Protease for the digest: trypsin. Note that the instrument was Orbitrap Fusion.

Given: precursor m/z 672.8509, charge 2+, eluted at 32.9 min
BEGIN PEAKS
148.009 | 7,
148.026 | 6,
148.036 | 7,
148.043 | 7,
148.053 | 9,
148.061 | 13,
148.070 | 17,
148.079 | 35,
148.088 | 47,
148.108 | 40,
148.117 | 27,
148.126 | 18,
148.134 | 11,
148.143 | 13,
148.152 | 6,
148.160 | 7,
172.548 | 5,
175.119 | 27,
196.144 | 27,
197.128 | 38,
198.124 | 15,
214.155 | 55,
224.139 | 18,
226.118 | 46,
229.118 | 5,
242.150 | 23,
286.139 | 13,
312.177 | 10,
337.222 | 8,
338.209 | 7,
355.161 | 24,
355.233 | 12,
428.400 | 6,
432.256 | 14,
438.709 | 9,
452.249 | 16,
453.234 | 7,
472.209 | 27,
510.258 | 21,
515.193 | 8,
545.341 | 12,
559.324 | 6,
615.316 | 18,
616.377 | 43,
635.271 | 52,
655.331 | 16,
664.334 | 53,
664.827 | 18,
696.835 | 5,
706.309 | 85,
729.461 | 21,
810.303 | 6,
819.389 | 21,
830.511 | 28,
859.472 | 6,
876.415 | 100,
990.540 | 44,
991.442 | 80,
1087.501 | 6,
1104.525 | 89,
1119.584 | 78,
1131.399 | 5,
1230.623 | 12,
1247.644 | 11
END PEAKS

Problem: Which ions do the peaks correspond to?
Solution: 175.12 = y1 +R, 432.26 = y4 +ASV, 545.34 = y5 +L, 616.38 = y6 +A, 729.46 = y7 +I, 830.51 = y8 +T, 990.54 = y9 +C(cam), 1119.58 = y10 +E, 1247.64 = y11 +Q, 226.12 = b2 +PQ, 355.16 = b3 +E, 515.19 = b4 +C(cam), 1230.62 = y11-NH3, 615.32 = y11-H2O²⁺, 198.12 = a2, 664.33 = precursor-NH3²⁺

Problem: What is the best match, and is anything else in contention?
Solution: PQEC(cam)TIALASVR
Posterior probability: 99%
Other candidates: none

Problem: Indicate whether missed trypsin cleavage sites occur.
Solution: None.

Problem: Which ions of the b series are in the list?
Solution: b2, b3 and b4.